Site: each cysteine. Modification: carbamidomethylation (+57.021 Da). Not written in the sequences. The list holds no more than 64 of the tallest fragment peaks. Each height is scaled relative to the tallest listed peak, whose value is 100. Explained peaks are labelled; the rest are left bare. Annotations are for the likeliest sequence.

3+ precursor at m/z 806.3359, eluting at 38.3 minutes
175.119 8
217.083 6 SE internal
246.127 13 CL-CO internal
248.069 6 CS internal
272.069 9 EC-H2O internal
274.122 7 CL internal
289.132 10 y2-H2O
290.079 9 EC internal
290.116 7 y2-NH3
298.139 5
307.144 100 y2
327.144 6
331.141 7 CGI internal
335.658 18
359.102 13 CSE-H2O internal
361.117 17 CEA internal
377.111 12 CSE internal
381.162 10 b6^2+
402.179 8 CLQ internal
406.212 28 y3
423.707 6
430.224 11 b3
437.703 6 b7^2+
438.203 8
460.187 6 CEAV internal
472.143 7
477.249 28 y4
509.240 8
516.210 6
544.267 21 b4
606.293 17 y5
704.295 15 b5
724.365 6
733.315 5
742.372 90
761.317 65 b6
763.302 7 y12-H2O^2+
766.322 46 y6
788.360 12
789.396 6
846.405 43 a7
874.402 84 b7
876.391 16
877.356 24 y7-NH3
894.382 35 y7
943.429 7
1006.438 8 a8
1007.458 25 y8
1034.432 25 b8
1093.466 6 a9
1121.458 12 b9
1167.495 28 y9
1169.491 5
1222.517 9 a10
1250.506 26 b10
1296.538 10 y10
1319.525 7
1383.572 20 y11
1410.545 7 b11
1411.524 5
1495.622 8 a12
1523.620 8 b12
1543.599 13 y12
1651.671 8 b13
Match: RCLNCGICSECLQCEAVCK
Reliability: high
Mods: only the fixed ones; Calculated mass: 2415.9884 Da; Error: -1.1 ppm; Intensity explained: 79%; Bond coverage: 15 of 18; Precursor neutral mass: 2415.986 Da; Residues whose order the peaks leave open: R1-L3, C18-K19

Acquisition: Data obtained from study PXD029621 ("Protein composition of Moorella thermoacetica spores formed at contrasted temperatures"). The sample was taken from Moorella thermoacetica ATCC 39073. Spores lysed by bead beating, proteins given a short SDS-PAGE migration and in-gel trypsin digestion; nanoLC C18 75-min gradient on a Q Exactive Plus, data-dependent HCD, label-free spectral counting. The sample: strain: ATCC 39073; material: spores; treatment: sporulation at 55 °C; medium: meat liver agar; extract: total spore protein extract. Cleaved with trypsin. The spectra come from Exactive Plus, and fragmentation was by HCD.